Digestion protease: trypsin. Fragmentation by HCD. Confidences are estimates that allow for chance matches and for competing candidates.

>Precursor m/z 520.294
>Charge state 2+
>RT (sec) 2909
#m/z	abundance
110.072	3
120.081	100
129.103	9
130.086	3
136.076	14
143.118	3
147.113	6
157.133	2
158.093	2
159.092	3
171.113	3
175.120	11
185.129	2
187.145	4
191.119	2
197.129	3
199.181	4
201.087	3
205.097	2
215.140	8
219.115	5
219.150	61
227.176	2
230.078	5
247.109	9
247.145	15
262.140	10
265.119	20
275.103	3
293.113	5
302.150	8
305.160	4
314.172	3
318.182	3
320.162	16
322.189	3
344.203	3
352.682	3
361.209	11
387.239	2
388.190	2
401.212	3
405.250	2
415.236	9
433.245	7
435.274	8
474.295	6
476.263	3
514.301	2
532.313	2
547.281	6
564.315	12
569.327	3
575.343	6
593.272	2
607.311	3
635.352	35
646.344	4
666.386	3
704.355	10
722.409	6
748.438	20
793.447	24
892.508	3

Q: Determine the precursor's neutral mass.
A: 1038.573 Da, which is the difference m/z − 1.00728 multiplied by 2.

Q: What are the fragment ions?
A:
| m/z | ion |
|---|---|
| 147.113 | y1 |
| 262.140 | y2 |
| 361.209 | y3 |
| 474.295 | y4 |
| 575.343 | y5 |
| 722.409 | y6 |
| 793.447 | y7 |
| 892.508 | y8 |
| 247.145 | b2 |
| 318.182 | b3 |
| 129.103 | y1-H2O |
| 130.086 | y1-NH3 |
| 219.150 | a2 |
| 143.118 | int VA-CO |
| 171.113 | int VA |
| 187.145 | int TL-CO |
| 191.119 | int AF-CO |
| 197.129 | int TL-H2O |
| 215.140 | int TL |
| 219.115 | int AF |
| 302.150 | int AFT-H2O |
| 320.162 | int AFT |
| 433.245 | int AFTL |
| 120.081 | immonium F |

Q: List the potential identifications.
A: FVAFTLVDK
Confidence: 99%
Also possible: none in contention